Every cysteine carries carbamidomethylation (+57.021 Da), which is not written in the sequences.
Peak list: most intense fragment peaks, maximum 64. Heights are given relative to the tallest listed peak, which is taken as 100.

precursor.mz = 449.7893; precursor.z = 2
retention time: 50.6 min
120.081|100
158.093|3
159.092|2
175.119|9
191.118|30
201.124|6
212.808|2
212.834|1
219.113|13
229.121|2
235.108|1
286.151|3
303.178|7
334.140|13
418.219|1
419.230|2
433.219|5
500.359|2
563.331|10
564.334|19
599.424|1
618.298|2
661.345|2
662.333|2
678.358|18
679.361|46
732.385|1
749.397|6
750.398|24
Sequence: EGIVLLVR (fairly confident)
Molecular formula: C41H75N11O11 | Precursor neutral mass: 897.564 Da
What each peak is:
y1+	175.119
y1-NH3+	158.093
y4+	500.359
y5+	599.424

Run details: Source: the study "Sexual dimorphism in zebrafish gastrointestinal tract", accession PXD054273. Biological source: Danio rerio. Recorded for this sample: material: gastrointestinal tract. Proteins were proteolysed with trypsin. The instrument was Q Exactive HF, and the fragmentation method was HCD.